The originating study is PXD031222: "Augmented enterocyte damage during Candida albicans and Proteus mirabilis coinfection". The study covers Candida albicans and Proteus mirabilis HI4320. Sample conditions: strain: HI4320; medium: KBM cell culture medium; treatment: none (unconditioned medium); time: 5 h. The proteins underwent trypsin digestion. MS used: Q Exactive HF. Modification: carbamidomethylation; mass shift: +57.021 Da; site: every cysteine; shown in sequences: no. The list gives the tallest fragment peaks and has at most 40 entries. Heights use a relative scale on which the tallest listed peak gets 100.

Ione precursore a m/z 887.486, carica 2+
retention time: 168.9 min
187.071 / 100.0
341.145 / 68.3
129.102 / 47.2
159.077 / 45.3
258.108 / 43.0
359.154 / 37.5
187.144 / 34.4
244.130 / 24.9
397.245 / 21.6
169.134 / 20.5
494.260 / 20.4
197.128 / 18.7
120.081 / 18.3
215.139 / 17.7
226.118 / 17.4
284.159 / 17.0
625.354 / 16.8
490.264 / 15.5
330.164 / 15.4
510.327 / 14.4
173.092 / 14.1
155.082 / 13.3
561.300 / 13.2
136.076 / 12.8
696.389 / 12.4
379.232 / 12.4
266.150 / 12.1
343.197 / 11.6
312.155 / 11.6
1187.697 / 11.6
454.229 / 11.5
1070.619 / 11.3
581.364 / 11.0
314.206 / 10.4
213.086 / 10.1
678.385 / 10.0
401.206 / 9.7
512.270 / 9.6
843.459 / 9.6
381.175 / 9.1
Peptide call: DAATIDPVSLIAFDKVV
Chance of being right: 85%
Calculated mass: 1772.9560 Da | Matched intensity: 76% | Cleavages seen: 5 of 16 | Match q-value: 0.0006 | Protein match: Large ribosomal subunit protein uL4 (rplD, B4F1I5) | Neutral mass: 1772.957 Da | Specificity: one end was not made by the enzyme | Residues the ladder does not order: D1-A2, I5-D6, P7-I11, A12-V17
What each peak is: 678.385 (y6), 1187.697 (y11), 187.071 (b2), 258.108 (b3), 359.154 (b4), 341.145 (b4-H2O), 454.229 (b5-H2O), 159.077 (a2), 155.082 (internal AT-H2O), 169.134 (internal PV-CO), 173.092 (internal AT), 187.144 (internal TI-CO), 197.128 (internal PV), 213.086 (internal DP), 215.139 (internal TI), 244.130 (internal DK), 266.150 (internal PVS-H2O), 284.159 (internal PVS), 312.155 (internal DPV), 314.206 (internal SLI), 330.164 (internal TID), 343.197 (internal DKV), 397.245 (internal PVSL), 490.264 (internal FDKV), 510.327 (internal PVSLI), 581.364 (internal PVSLIA), 120.081 (F immonium)